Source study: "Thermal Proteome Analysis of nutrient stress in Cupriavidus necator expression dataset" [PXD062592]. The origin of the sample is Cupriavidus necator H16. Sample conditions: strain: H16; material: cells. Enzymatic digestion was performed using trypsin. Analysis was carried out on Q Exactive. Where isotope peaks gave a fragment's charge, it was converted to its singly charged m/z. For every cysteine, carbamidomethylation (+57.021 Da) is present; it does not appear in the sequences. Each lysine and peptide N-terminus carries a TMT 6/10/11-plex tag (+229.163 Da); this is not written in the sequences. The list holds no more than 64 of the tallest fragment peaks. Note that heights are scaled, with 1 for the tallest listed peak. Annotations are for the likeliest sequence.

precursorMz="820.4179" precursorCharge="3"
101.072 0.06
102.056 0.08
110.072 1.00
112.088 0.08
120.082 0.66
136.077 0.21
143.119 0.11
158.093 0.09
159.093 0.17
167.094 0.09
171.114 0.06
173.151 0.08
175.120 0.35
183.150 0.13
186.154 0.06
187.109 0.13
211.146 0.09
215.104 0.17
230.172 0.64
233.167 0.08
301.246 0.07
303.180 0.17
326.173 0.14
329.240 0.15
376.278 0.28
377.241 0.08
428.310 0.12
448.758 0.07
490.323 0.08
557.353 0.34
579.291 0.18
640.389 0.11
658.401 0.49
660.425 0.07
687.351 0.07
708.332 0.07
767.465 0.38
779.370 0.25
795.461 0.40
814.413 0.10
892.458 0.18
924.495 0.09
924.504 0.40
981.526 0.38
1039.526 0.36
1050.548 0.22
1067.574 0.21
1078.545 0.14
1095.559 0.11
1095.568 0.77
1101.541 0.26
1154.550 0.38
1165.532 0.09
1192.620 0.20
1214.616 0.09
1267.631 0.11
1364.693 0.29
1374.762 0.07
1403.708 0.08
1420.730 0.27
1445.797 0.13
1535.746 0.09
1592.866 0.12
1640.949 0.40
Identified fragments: 175.120 is y1 +R, 303.180 is y2 +Q, 579.291 is y4 +FE, 708.332 is y5 +E, 779.370 is y6 +A, 892.458 is y7 +I, 1039.526 is y8 +F, 1154.550 is y9 +D, 1267.631 is y10 +L, 1364.693 is y11 +P, 1535.746 is y13 +GN, 329.240 is b1 +V, 428.310 is b2 +V, 557.353 is b3 +E, 658.401 is b4 +T, 795.461 is b5 +H, 924.495 is b6 +E, 981.526 is b7 +G, 1095.559 is b8 +N, 1192.620 is b9 +P, 1420.730 is b11 +LD, 158.093 is y1-NH3, 640.389 is b4-H2O, 1078.545 is b8-NH3, 1403.708 is b11-NH3, 301.246 is a1, 767.465 is a5, 1067.574 is a8, 814.413 is parent-H2O³⁺, 183.150 is int(PL-CO), 211.146 is int(PL), 326.173 is int(PLD), 101.072 is imm(Q), 102.056 is imm(E), 110.072 is imm(H), 112.088 is imm(R-NH3), 120.082 is imm(F), 230.172 is intact tag
Shortlist:
  VVETHEGNPLDFIAEFEQR [secure]
Modifications: only the fixed ones; Calculated mass: 2458.2331 Da; Error: -0.5 ppm; Explained intensity: 67%; Species: Cupriavidus necator; Order not shown by the fragments: F16-E17